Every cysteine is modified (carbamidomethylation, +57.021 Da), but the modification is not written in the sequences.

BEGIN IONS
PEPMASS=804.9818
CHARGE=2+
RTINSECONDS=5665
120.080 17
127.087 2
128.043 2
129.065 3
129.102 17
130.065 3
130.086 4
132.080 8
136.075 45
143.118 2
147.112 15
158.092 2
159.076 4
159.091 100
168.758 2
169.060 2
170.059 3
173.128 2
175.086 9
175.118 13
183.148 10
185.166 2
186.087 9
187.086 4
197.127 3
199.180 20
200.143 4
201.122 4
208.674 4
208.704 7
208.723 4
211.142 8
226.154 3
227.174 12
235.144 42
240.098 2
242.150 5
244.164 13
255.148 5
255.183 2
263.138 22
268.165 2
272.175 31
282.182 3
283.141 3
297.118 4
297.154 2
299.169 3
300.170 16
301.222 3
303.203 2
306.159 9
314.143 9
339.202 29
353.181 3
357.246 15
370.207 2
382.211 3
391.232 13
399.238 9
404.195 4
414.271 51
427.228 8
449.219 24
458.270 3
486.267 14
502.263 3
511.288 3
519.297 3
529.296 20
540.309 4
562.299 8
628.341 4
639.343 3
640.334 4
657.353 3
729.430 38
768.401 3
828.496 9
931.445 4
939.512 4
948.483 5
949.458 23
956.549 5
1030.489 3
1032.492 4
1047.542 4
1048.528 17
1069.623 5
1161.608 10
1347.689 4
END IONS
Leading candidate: LLGQQIQVPIQFPK
ID confidence: near certain, 99%
Mods: none | Molecular formula: C76H125N19O19 | Calculated monoisotopic mass: 1607.9399 Da | Bond coverage: 9 of 13 | Source protein: DSBA-like thioredoxin domain-containing protein (GSTK1, A0ABI7Y9V5) | Precursor neutral mass: 1607.949 Da
Assigned peaks: 120.080 [immonium F] | 129.102 [y1-H2O] | 130.086 [y1-NH3] | 147.112 [y1] | 199.180 [a2] | 226.154 [y2-H2O] | 227.174 [b2] | 244.164 [y2] | 391.232 [y3] | 502.263 [y4-NH3] | 519.297 [y4] | 540.309 [b5] | 729.430 [y6] | 828.496 [y7] | 939.512 [y8-NH3] | 956.549 [y8] | 1069.623 [y9]

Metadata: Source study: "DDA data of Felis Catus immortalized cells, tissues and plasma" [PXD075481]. Origin (species): Felis catus. The sample: material: brain tissue; health: healthy. The proteins were cleaved with trypsin. The spectra come from Q Exactive HF, and fragmentation was by HCD.